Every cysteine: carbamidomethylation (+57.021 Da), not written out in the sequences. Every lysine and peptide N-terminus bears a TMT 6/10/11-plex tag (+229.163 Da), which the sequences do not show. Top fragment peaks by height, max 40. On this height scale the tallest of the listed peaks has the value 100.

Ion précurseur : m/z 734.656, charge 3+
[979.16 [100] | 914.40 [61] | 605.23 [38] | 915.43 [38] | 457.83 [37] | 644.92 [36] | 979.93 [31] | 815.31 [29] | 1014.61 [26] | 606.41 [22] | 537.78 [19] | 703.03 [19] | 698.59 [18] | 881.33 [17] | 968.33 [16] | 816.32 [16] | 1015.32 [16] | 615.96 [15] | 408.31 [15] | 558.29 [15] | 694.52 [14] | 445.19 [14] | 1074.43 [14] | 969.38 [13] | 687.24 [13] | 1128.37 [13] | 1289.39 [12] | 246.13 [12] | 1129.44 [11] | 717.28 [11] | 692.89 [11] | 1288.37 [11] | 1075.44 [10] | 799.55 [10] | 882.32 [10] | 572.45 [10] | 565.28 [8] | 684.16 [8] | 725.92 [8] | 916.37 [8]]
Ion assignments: [(246.13, "y2 +AR"), (445.19, "y4 +QA"), (605.23, "y5 +C"), (881.33, "y7 +FE"), (968.33, "y8 +S"), (1128.37, "y9 +C"), (1288.37, "y10 +C"), (644.92, "y10++"), (694.52, "y11++ +V"), (558.29, "b3 +N[Deamidated]NV"), (687.24, "b4 +E"), (815.31, "b5 +Q"), (408.31, "b5++"), (914.40, "b6 +V"), (457.83, "b6++"), (1074.43, "b7 +C"), (537.78, "b7++"), (799.55, "b11++"), (979.16, "b14++ +CQA"), (1014.61, "b15++ +A"), (717.28, "y6-NH3"), (725.92, "b10-H2O++"), (816.32, "b5 isotope"), (882.32, "y7 isotope"), (915.43, "b6 isotope"), (1075.44, "b7 isotope"), (1129.44, "y9 isotope")]
Peptide call: N[Deamidated]NVEQVCCSFECQAAR
Confidence: tentative, 55%
Close rivals: NN[Deamidated]VEQVCCSFECQAAR - tentative, 45%
From protein: Collagen alpha-1(VI) chain (Col6a1, Q04857); Location: 240-255; Organism: Mus musculus; Measured neutral mass: 2200.946 Da

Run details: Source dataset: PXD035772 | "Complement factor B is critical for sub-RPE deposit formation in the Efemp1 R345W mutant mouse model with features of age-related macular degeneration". The material is from Mus musculus. The proteins underwent trypsin digestion. The instrument was Orbitrap Fusion Lumos, and the fragmentation method was CID. The fragment scans are low resolution (about ±0.5 m/z).